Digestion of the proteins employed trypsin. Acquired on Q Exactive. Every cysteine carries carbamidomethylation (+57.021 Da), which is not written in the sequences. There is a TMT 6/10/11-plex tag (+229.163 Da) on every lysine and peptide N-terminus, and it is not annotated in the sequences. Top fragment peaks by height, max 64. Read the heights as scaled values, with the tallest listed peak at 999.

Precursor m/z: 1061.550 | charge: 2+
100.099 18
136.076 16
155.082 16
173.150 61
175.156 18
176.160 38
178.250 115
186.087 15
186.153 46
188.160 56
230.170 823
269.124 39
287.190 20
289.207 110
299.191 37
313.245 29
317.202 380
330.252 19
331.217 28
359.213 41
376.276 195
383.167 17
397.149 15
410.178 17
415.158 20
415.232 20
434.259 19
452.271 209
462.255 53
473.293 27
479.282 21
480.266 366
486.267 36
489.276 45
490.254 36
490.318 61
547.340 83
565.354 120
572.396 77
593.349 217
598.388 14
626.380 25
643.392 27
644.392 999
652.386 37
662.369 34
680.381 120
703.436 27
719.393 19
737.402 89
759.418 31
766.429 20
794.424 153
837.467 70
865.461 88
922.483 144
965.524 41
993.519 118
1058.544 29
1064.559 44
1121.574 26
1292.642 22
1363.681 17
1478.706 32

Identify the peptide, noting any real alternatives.
SYLSGGAGAAGGGGADPGNK [99%]

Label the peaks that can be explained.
[(136.076, "imm Y"), (155.082, "internal-PG"), (186.087, "internal-GGA"), (230.170, "tag ion"), (269.124, "internal-PGN"), (289.207, "a1+"), (317.202, "b1+"), (376.276, "y1+"), (452.271, "a2+"), (462.255, "b2-H2O+"), (473.293, "y2-NH3+"), (480.266, "b2+"), (490.318, "y2+"), (547.340, "y3+"), (565.354, "a3+"), (593.349, "b3+"), (626.380, "y4-H2O+"), (644.392, "y4+"), (652.386, "a4+"), (662.369, "b4-H2O+"), (680.381, "b4+"), (719.393, "b5-H2O+"), (737.402, "b5+"), (759.418, "y5+"), (766.429, "a6+"), (794.424, "b6+"), (837.467, "a7+"), (865.461, "b7+"), (922.483, "b8+"), (965.524, "a9+"), (993.519, "b9+"), (1058.544, "y10+"), (1064.559, "b10+"), (1121.574, "b11+"), (1292.642, "b14+"), (1363.681, "b15+"), (1478.706, "b16+")]

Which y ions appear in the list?
y1, y2, y3, y4, y5 and y10.

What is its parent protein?
Transcriptional repressor protein YY1 (YY1, P25490), residues 184 to 203.